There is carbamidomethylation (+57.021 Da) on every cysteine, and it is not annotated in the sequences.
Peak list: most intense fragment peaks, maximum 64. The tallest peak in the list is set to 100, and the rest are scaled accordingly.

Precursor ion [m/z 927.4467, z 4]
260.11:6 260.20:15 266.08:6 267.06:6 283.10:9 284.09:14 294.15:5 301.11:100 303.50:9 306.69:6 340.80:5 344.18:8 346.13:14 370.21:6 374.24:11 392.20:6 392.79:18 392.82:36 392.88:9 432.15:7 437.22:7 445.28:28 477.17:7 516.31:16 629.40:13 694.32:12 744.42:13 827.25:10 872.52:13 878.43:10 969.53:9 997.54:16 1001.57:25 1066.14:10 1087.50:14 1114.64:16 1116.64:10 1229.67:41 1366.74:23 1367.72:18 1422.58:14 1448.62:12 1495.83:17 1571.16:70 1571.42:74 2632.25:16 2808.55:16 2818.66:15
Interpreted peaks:
  260.20 y2
  374.24 y3
  445.28 y4
  516.31 y5
  629.40 y6
  744.42 y7
  872.52 y8
  1001.57 y9
  1114.64 y10
  1229.67 y11
  1366.74 y12
  301.11 b3
  432.15 b4
  306.69 y6-NH3++
  283.10 b3-H2O
  284.09 b3-NH3
  260.11 int(MQ)
  346.13 int(SEE)
  370.21 int(IAAN)
  437.22 int(DAIH)
  477.17 int(MSEE)
Rank 1: NADMSEEMQEDAIHIAAGAIDKHDLEKDIAANIK
Assignment confidence: 0.90
Runners-up: -
Modified residues: none
Elemental formula: C155H252N44O57S2
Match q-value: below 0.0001
Organism: Schistosoma mansoni
Observed mass: 3705.758 Da
Residues whose order the peaks leave open: N1-D3, S5-K22, I33-K34

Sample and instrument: The sample comes from Schistosoma mansoni. Sample details: material: esophageal fragment; time: adult, 45 days after mouse infection. Digestion protease: trypsin.